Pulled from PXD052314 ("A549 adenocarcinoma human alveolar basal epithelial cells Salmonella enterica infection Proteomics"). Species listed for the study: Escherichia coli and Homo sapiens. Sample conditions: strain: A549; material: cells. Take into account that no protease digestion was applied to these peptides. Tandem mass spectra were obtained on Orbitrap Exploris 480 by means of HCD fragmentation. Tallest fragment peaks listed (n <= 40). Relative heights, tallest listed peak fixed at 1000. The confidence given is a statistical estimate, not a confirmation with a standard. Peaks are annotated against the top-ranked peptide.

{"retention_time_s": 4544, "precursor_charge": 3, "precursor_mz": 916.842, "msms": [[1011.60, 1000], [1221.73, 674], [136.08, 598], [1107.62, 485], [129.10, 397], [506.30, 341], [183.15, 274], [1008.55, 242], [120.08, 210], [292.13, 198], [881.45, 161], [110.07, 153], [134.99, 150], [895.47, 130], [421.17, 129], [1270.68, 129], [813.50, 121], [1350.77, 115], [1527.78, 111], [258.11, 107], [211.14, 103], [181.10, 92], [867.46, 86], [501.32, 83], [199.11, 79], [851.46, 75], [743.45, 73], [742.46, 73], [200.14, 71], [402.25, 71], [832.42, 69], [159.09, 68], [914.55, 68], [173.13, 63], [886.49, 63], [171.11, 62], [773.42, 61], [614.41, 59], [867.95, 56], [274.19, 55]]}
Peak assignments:
136.08  Y immonium
171.11  internal-PT-CO
181.10  internal-PT-H2O
183.15  internal-PI-CO
199.11  internal-PT
211.14  internal-PI
258.11  internal-QE
274.19  y2
292.13  internal-QY
402.25  y3
421.17  internal-YQE
501.32  y4
506.30  y9^2
614.41  y5
742.46  y6
813.50  y7
895.47  b7
914.55  y8
1008.55  b8
1011.60  y9
1107.62  b9
1221.73  y11
1270.68  b10
1350.77  y12
1527.78  b12
Plausible peptides:
1) KLAQQYYLVYQEPIPTAQLVQRV, firm
Calculated mass: 2747.5010 Da
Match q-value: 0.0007
Protein: Proteasome subunit alpha type-2 (PSMA2, P25787)
Protein's organism: Homo sapiens
Neutral mass: 2747.504 Da